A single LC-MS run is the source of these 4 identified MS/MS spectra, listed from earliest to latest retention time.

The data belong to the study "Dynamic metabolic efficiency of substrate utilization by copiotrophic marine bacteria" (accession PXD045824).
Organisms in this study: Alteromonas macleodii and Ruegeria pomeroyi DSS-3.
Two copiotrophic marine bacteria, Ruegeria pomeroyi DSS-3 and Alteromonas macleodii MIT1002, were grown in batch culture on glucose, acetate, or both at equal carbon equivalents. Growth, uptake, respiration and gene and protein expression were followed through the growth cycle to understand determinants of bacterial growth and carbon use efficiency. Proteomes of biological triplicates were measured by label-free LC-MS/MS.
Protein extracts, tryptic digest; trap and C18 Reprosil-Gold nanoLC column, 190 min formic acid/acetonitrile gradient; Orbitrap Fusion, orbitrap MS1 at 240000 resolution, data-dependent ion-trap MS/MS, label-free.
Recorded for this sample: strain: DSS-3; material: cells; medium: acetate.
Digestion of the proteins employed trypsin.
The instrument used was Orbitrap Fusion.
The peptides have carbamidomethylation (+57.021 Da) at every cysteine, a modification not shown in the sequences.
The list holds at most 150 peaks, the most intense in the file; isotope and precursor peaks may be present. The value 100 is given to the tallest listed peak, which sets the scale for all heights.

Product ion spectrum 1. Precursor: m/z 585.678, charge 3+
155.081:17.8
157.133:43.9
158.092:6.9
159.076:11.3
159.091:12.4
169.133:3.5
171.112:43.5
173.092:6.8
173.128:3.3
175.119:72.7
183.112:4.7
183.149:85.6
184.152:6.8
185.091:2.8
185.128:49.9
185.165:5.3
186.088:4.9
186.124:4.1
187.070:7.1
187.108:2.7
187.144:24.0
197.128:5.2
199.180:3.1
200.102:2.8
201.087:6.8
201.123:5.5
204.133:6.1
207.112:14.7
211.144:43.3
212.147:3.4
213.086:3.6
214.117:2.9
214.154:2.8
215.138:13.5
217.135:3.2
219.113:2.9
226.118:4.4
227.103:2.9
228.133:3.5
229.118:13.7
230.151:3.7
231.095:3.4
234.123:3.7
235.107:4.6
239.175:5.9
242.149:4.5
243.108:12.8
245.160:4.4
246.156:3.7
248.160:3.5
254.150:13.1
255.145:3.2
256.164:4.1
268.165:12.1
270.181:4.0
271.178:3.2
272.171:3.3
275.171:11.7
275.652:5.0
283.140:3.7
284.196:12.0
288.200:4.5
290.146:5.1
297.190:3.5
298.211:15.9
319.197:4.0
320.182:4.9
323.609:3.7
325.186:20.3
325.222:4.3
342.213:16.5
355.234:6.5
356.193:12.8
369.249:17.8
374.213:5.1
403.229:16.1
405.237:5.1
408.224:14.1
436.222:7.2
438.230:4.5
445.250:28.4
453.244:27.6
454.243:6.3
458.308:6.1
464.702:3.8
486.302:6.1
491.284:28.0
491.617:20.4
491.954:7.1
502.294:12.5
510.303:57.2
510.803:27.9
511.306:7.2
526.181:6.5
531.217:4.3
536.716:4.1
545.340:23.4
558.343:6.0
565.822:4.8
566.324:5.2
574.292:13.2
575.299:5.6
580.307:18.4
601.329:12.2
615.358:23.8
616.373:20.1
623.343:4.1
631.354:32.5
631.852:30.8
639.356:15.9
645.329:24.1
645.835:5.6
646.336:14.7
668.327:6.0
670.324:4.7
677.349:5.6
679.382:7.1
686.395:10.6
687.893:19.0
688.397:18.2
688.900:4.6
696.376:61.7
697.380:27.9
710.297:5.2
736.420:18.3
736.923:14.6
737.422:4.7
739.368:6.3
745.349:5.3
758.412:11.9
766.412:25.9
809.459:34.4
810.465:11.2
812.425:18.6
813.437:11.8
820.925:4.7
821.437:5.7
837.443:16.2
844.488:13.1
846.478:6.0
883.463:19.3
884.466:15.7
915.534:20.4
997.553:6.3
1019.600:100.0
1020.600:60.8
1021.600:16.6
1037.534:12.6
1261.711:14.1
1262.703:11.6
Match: GLLPLGGQPLLGHVIDR
Match probability: 99%
Modified residues: none | Molecular formula: C80H135N23O21 | Monoisotopic mass: 1754.0203 Da | From protein: Molybdenum cofactor guanylyltransferase (mobA, Q5LX91) | Order taken from the database: G1-L2, G6-Q8, P9-L10
Peak identities: 158.092 -> y1-17; 171.112 -> b2; 175.119 -> y1; 228.133 -> int. LGG; 243.108 -> int. GGQ; 268.165 -> int. PLG; 283.140 -> int. GQP; 284.196 -> b3; 290.146 -> y2; 320.182 -> y5(2+); 325.186 -> int. PLGG; 356.193 -> int. LGGQ; 403.229 -> y3; 405.237 -> y7(2+); 453.244 -> int. PLGGQ; 491.284 -> y14(3+); 491.617 -> y14(3+)+i; 491.954 -> y14(3+)+2i; 502.294 -> y4; 510.303 -> y9(2+); 510.803 -> y9(2+)+i; 511.306 -> y9(2+)+2i; 565.822 -> y10-17(2+); 566.324 -> y10-17(2+)+i; 631.354 -> y12(2+); 631.852 -> y12(2+)+i; 639.356 -> y5; 679.382 -> y13-17(2+); 687.893 -> y13(2+); 688.397 -> y13(2+)+i; 688.900 -> y13(2+)+2i; 696.376 -> y6; 697.380 -> y6+i; 736.420 -> y14(2+); 736.923 -> y14(2+)+i; 737.422 -> y14(2+)+2i; 809.459 -> y7; 810.465 -> y7+i; 1019.600 -> y9; 1020.600 -> y9+i; 1021.600 -> y9+2i; 1261.711 -> y12

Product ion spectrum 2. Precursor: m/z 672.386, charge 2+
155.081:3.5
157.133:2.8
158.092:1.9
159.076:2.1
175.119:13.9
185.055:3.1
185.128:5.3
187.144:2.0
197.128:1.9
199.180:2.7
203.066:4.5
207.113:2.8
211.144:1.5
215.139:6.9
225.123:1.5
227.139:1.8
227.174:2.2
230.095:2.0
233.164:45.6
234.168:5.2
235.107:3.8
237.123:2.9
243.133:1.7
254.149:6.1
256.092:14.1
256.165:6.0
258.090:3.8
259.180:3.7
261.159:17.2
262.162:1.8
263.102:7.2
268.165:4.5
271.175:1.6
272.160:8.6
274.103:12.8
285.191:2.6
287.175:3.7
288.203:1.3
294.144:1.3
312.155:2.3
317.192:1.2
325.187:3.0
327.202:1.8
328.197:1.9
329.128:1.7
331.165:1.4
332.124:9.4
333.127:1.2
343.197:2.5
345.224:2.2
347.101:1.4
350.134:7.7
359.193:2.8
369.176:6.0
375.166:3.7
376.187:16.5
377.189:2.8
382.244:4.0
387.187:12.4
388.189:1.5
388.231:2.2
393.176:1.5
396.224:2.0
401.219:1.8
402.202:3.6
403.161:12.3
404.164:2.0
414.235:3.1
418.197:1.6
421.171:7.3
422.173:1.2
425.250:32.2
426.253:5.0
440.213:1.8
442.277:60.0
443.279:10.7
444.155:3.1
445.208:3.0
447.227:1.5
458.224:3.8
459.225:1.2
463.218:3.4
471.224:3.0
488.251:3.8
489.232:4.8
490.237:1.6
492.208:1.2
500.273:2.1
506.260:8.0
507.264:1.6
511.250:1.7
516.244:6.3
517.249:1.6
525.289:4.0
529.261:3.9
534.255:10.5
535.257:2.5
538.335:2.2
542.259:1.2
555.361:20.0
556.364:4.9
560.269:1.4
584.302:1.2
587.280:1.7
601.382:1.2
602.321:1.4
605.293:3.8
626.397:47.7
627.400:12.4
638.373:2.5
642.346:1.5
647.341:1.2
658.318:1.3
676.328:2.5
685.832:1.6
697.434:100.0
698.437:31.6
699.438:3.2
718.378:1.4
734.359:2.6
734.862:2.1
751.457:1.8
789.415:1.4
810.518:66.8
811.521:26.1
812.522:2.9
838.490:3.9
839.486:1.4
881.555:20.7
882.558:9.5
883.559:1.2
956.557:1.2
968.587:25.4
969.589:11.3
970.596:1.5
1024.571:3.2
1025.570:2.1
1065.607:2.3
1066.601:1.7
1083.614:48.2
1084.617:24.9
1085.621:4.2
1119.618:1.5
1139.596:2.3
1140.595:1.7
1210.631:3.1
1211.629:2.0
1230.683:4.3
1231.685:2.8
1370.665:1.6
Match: LFDSAIAAIPGLR
Match probability: 99%
Modified residues: none | Molecular formula: C62H102N16O17 | Monoisotopic mass: 1342.7609 Da | From protein: cysteine-S-conjugate beta-lyase (SPO3220, Q5LNI4) | Order taken from the database: none
Peak identities: 155.081 -> int. PG; 157.133 -> int. AI-28; 158.092 -> y1-17; 159.076 -> int. SA; 175.119 -> y1; 185.055 -> int. DS-18; 185.128 -> int. AI; 203.066 -> int. DS; 211.144 -> int. IP; 233.164 -> a2; 234.168 -> a2+i; 235.107 -> int. FD-28; 254.149 -> int. SAI-18; 256.092 -> int. DSA-18; 256.165 -> int. AIA; 261.159 -> b2; 262.162 -> b2+i; 263.102 -> int. FD; 268.165 -> int. IPG; 271.175 -> y2-17; 272.160 -> int. SAI; 274.103 -> int. DSA; 288.203 -> y2; 327.202 -> int. AIAA; 328.197 -> y3-17; 332.124 -> int. FDS-18; 333.127 -> int. FDS-18+i; 343.197 -> int. SAIA; 345.224 -> y3; 350.134 -> int. FDS; 376.187 -> b3; 377.189 -> b3+i; 387.187 -> int. DSAI; 388.189 -> int. DSAI+i; 421.171 -> int. FDSA; 422.173 -> int. FDSA+i; 425.250 -> y4-17; 426.253 -> y4-17+i; 442.277 -> y4; 443.279 -> y4+i; 445.208 -> b4-18; 463.218 -> b4; 506.260 -> a5; 507.264 -> a5+i; 516.244 -> b5-18; 517.249 -> b5-18+i; 534.255 -> b5; 535.257 -> b5+i; 538.335 -> y5-17; 555.361 -> y5; 556.364 -> y5+i; 626.397 -> y6; 627.400 -> y6+i; 647.341 -> b6; 697.434 -> y7; 698.437 -> y7+i; 699.438 -> y7+2i; 718.378 -> b7; 789.415 -> b8; 810.518 -> y8; 811.521 -> y8+i; 812.522 -> y8+2i; 881.555 -> y9; 882.558 -> y9+i; 883.559 -> y9+2i; 968.587 -> y10; 969.589 -> y10+i; 970.596 -> y10+2i; 1065.607 -> y11-18; 1066.601 -> y11-18+i; 1083.614 -> y11; 1084.617 -> y11+i; 1085.621 -> y11+2i; 1230.683 -> y12; 1231.685 -> y12+i
Probable second peptide in the scan: ELSFAPCADWSLLHAAAR, charge 3, m/z 672.33; its peaks: 243.133 -> b2; 317.192 -> y3; 388.231 -> y4; 525.289 -> y5; 638.373 -> y6; 751.457 -> y7; 838.490 -> y8; 1024.571 -> y9; 1139.596 -> y10; 1210.631 -> y11; 1370.665 -> y12

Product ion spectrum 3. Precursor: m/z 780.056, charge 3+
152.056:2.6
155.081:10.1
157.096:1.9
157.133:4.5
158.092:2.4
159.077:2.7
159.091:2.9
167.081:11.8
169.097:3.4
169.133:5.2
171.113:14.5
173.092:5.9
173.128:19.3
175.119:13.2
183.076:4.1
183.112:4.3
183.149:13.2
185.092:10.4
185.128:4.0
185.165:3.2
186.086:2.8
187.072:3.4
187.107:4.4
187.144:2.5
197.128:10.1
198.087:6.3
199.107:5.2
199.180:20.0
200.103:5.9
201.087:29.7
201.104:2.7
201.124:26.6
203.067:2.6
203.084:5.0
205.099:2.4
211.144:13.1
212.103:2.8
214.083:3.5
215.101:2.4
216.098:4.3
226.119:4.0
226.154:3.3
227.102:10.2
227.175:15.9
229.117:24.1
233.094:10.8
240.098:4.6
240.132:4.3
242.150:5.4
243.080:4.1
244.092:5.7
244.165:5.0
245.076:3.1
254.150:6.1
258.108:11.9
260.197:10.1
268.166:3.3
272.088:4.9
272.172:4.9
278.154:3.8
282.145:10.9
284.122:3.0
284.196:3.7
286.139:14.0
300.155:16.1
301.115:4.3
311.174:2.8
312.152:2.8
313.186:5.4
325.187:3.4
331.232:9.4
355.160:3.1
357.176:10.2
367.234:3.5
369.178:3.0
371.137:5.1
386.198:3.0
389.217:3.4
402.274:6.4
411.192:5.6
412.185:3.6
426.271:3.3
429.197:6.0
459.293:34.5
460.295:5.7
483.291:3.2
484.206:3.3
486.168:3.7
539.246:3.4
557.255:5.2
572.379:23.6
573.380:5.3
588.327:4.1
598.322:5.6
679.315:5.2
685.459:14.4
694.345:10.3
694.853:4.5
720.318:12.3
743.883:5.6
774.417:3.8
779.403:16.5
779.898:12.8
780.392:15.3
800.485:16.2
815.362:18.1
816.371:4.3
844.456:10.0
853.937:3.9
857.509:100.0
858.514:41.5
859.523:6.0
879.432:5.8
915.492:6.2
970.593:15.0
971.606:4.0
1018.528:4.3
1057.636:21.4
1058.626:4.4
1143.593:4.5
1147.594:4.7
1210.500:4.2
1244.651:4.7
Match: EAVEQYGSSDSGASLGDILGAALK
Match probability: 90%
Modified residues: none | Molecular formula: C99H160N26O39 | Monoisotopic mass: 2337.1336 Da | From protein: 30S ribosomal protein S1 (rpsA, Q5LVA0) | Order taken from the database: E1-A2, G7-G12, L23-K24
Peak identities: 173.092 -> a2; 183.076 -> b2-18; 198.087 -> int. SGA-18; 200.103 -> int. GAA; 201.087 -> b2; 216.098 -> int. SGA; 242.150 -> int. LGA; 260.197 -> y2; 282.145 -> b3-18; 284.196 -> int. ILG; 286.139 -> int. LGD; 300.155 -> b3; 313.186 -> int. LGAA; 331.232 -> y3; 357.176 -> int. VEQ; 402.274 -> y4; 411.192 -> b4-18; 429.197 -> b4; 459.293 -> y5; 460.295 -> y5+i; 539.246 -> b5-18; 557.255 -> b5; 572.379 -> y6; 573.380 -> y6+i; 685.459 -> y7; 720.318 -> b6; 800.485 -> y8; 857.509 -> y9; 858.514 -> y9+i; 859.523 -> y9+2i; 970.593 -> y10; 1057.636 -> y11; 1210.500 -> b12

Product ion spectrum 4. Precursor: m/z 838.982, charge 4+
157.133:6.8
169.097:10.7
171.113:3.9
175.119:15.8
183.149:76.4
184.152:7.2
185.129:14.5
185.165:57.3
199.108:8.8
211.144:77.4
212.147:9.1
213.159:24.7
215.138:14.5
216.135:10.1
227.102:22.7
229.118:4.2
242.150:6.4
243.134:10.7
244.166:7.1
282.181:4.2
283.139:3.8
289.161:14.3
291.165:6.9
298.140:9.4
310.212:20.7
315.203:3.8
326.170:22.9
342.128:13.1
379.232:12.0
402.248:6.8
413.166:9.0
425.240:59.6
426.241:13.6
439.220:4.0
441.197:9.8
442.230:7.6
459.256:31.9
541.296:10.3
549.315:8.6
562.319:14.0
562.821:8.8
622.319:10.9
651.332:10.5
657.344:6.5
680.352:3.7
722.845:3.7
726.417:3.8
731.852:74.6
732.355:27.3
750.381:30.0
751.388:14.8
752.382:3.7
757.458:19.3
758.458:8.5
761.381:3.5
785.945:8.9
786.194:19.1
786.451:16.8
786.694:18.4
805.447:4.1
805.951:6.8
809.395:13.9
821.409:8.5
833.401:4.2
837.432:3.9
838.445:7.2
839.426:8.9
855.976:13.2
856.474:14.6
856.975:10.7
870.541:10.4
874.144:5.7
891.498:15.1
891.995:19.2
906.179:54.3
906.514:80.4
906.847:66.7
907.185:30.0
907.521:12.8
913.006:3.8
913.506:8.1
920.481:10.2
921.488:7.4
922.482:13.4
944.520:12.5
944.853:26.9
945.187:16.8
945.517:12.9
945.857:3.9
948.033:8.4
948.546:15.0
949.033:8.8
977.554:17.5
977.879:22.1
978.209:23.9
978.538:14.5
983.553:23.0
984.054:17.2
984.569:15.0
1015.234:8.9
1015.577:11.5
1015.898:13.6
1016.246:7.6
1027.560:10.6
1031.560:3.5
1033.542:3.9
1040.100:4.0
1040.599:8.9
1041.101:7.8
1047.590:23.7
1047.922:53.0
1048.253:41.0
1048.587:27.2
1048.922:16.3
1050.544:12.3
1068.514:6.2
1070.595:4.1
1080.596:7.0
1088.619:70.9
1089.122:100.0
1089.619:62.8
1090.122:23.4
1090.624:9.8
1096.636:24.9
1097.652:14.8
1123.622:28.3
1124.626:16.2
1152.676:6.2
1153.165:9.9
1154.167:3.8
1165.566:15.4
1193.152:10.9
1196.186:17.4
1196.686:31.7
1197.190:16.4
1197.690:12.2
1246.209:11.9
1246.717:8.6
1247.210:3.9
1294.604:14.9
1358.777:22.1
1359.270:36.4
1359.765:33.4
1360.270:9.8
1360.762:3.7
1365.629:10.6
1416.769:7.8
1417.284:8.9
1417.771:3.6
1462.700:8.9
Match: VLPLVDPEVSKPIALATLERDPELPTVTALR
Match probability: 99%
Modified residues: none | Molecular formula: C152H258N38O46 | Monoisotopic mass: 3351.9017 Da | From protein: Transcriptional regulator, LysR family (SPO0832, Q5LV70) | Order taken from the database: V1-L2, P7-V9, L18-D21, P22-E23, P25-L30
Peak identities: 175.119 -> y1; 185.165 -> a2; 213.159 -> b2; 282.181 -> int. PIA; 310.212 -> b3; 315.203 -> int. VSK; 326.170 -> int. PEV; 342.128 -> int. DPE; 379.232 -> y7(2+); 425.240 -> int. PLVD; 426.241 -> int. PLVD+i; 441.197 -> int. VDPE; 541.296 -> int. PEVSK; 651.332 -> int. PLVDPE; 757.458 -> y7; 758.458 -> y7+i; 785.945 -> y29(4+); 786.194 -> y29(4+)+i; 786.451 -> y29(4+)+2i; 786.694 -> y29(4+)+3i; 805.447 -> y14(2+); 805.951 -> y14(2+)+i; 855.976 -> y15(2+); 856.474 -> y15(2+)+i; 856.975 -> y15(2+)+2i; 870.541 -> y8; 891.498 -> y16(2+); 891.995 -> y16(2+)+i; 906.179 -> y25(3+); 906.514 -> y25(3+)+i; 906.847 -> y25(3+)+2i; 907.185 -> y25(3+)+3i; 944.520 -> y26(3+); 944.853 -> y26(3+)+i; 945.187 -> y26(3+)+2i; 945.517 -> y26(3+)+3i; 948.033 -> y17(2+); 977.554 -> y27(3+); 983.553 -> y18(2+); 984.054 -> y18(2+)+i; 984.569 -> b19-18(2+); 1015.234 -> y28(3+); 1015.577 -> y28(3+)+i; 1040.100 -> y19(2+); 1040.599 -> y19(2+)+i; 1041.101 -> y19(2+)+2i; 1047.590 -> y29(3+); 1047.922 -> y29(3+)+i; 1048.253 -> y29(3+)+2i; 1048.587 -> y29(3+)+3i; 1088.619 -> y20(2+); 1089.122 -> y20(2+)+i; 1089.619 -> y20(2+)+2i; 1090.122 -> y20(2+)+3i; 1096.636 -> y10; 1152.676 -> y21(2+); 1196.186 -> y22(2+); 1196.686 -> y22(2+)+i; 1197.190 -> y22(2+)+2i; 1197.690 -> y22(2+)+3i; 1358.777 -> y25(2+); 1359.270 -> y25(2+)+i; 1359.765 -> y25(2+)+2i; 1360.270 -> y25(2+)+3i